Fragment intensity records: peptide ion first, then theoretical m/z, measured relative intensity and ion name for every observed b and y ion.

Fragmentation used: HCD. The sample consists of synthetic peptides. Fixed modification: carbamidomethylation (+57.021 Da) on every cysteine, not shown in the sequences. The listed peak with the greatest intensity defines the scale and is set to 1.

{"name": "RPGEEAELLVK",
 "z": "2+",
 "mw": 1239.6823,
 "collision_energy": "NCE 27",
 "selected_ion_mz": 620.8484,
 "mzs": [147.113, 246.181, 254.161, 359.265, 385.177, 441.719, 472.349, 498.261, 547.796, 769.348, 801.472, 882.432, 987.536, 995.516, 1084.589, 1094.584],
 "intensities": [0.50, 0.40, 0.07, 0.12, 0.04, 0.40, 0.13, 0.27, 0.16, 0.41, 0.07, 0.50, 0.07, 1.00, 0.07, 0.56],
 "ann": ["y1", "y2", "b2", "y3", "b7(2+)", "b8(2+)", "y4", "b9(2+)", "b10(2+)", "b7", "y7", "b8", "y9", "b9", "y10", "b10"]}

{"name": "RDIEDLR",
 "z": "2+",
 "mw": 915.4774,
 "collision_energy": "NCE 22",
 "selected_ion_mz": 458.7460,
 "mzs": [175.119, 272.135, 288.203, 403.230, 514.262, 532.273, 629.289, 645.357, 742.373, 760.384],
 "intensities": [0.02, 0.01, 0.98, 0.01, 0.02, 0.01, 1.00, 0.01, 0.02, 0.01],
 "ann": ["y1", "b2", "y2", "y3", "b4", "y4", "b5", "y5", "b6", "y6"]}

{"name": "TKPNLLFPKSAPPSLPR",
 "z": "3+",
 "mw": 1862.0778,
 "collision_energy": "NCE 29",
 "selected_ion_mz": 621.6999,
 "mzs": [175.119, 230.150, 272.172, 285.174, 333.700, 369.219, 385.256, 476.782, 525.309, 554.330, 563.835, 569.341, 598.843, 599.353, 647.880, 655.385, 666.393, 667.414, 711.927, 737.430, 768.948, 796.464, 814.482, 817.475, 824.462, 881.522, 911.535, 952.557, 1039.630, 1049.610, 1126.662, 1196.679, 1197.699, 1309.763, 1422.847],
 "intensities": [0.01, 0.13, 0.01, 0.01, 0.11, 0.01, 0.01, 0.01, 0.05, 0.01, 0.01, 0.05, 0.04, 0.03, 0.01, 0.02, 0.14, 0.04, 0.03, 0.03, 0.03, 0.01, 0.03, 1.00, 0.08, 0.01, 0.01, 0.01, 0.01, 0.13, 0.01, 0.04, 0.03, 0.01, 0.01],
 "ann": ["y1", "b2", "y2", "y5(2+)", "y6(2+)", "y7(2+)", "y3", "y9(2+)", "y10(2+)", "b5", "b10(2+)", "y5", "y11(2+)", "b11(2+)", "b12(2+)", "y12(2+)", "y6", "b6", "y13(2+)", "y7", "y14(2+)", "b15(2+)", "b7", "y15(2+)", "y8", "y16(2+)", "b8", "y9", "b9", "y10", "b10", "y11", "b11", "y12", "y13"]}

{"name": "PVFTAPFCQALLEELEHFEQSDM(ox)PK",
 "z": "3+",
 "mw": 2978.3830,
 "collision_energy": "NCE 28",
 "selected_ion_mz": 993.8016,
 "mzs": [197.128, 244.166, 344.197, 391.201, 445.245, 516.282, 721.319, 966.456, 997.430, 1030.486, 1110.501, 1134.488, 1184.035, 1232.562, 1268.080, 1318.604, 1392.138],
 "intensities": [0.39, 0.10, 0.19, 0.11, 0.13, 0.25, 0.04, 0.04, 0.06, 0.04, 0.04, 0.05, 0.08, 1.00, 0.18, 0.15, 0.22],
 "ann": ["b2", "y2", "b3", "y3", "b4", "b5", "y6", "y16(2+)", "y8", "y17(2+)", "y18(2+)", "y9", "y19(2+)", "y20(2+)", "y21(2+)", "y22(2+)", "y23(2+)"]}